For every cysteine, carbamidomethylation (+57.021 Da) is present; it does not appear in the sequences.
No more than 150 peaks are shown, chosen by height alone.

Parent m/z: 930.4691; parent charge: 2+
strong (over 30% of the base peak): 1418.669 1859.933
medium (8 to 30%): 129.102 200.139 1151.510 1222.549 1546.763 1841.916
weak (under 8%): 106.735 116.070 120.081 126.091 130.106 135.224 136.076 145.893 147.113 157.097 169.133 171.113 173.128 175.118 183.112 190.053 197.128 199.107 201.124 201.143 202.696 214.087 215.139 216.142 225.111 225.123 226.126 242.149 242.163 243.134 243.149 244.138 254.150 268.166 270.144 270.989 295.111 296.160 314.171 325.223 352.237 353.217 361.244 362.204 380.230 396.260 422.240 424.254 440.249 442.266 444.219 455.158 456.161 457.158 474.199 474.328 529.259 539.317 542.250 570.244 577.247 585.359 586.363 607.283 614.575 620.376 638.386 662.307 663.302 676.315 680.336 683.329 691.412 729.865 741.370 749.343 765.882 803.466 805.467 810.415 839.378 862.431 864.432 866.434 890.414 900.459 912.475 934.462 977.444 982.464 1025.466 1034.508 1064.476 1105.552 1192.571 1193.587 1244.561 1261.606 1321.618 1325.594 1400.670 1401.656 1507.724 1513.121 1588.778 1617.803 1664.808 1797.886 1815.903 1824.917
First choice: [+42.0106]-TVAKPVASSSPWYGPDR (85%); alternatively anything else (15%)
Elemental formula: C84H126N22O26
Precursor error: +1.2 ppm
Share of listed intensity explained: 72%
Backbone bonds with an ion: 12 of 16
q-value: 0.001
Stretches of unproven order: T1-V2, P11-W12, G14-D16
Peak assignments: 116.070 = a1; 136.076 = Imm-Y; 169.133 = int PV-CO; 171.113 = int VA; 175.118 = y1; 197.128 = int PV; 200.139 = int AK; 201.143 = int AK 13C; 215.139 = a2; 216.142 = a2 13C; 225.123 = b2-H2O; 226.126 = b2-H2O 13C; 243.134 = b2; 244.138 = b2 13C; 268.166 = int PVA; 296.160 = b3-H2O; 314.171 = b3; 325.223 = int KPV; 396.260 = int VAKP; 424.254 = b4-H2O; 442.266 = b4; 444.219 = y4; 529.259 = int PVASSS; 539.317 = b5; 607.283 = y5; 620.376 = b6-H2O; 638.386 = b6; 691.412 = b7-H2O; 890.414 = y7; 977.444 = y8; 1064.476 = y9; 1151.510 = y10; 1222.549 = y11; 1321.618 = y12; 1400.670 = y13-H2O; 1401.656 = y13-NH3; 1418.669 = y13; 1546.763 = y14; 1617.803 = y15; 1859.933 = p

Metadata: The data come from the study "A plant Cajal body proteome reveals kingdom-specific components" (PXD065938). The specimen is from Nicotiana benthamiana. Sample conditions: material: leaf nuclear fractions and isolated Cajal bodies; extract: fluorescence-activated sorted nuclei and particles, crosslink reversed; method: label-free, Orbitrap Exploris 480, top20 HCD; pooled peak list. Protease: trypsin. Multiply charged fragments may be listed at their singly charged m/z, since the data were charge-deconvoluted.